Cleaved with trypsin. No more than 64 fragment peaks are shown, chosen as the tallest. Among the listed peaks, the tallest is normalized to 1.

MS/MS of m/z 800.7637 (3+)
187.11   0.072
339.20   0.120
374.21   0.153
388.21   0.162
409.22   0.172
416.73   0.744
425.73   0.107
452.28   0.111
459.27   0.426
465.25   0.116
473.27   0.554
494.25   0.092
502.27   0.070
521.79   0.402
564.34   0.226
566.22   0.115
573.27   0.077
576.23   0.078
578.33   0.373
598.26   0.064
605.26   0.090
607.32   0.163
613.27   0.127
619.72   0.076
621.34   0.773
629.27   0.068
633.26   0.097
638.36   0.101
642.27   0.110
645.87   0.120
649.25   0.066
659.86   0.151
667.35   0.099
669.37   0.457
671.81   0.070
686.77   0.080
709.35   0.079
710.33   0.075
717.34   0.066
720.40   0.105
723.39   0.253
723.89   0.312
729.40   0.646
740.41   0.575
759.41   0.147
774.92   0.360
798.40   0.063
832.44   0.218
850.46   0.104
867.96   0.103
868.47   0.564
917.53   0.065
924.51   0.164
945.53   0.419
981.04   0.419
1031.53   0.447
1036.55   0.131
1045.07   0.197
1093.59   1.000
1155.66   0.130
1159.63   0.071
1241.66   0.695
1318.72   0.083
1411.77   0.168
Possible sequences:
- DVPQIIWHGLPLYQAFLFSR	0.50
- DVPQLIWHGLPLYQAFLFSR	0.50
What each peak is (first sequence): [(339.20, "internal PQI"), (409.22, "y3"), (425.73, "y7-H2O^2"), (452.28, "internal PQII"), (494.25, "internal IWHG"), (502.27, "internal PLYQ"), (621.34, "y10^2"), (638.36, "internal PQIIW"), (669.37, "y5"), (723.39, "y6-NH3"), (729.40, "y18^3"), (740.41, "y6"), (774.92, "y13^2"), (850.46, "y7-H2O"), (867.96, "y14^2"), (868.47, "y7"), (924.51, "y15^2"), (981.04, "y16^2"), (1031.53, "y8"), (1036.55, "y17-NH3^2"), (1045.07, "y17^2"), (1093.59, "y18^2"), (1159.63, "b10"), (1241.66, "y10"), (1411.77, "y12")]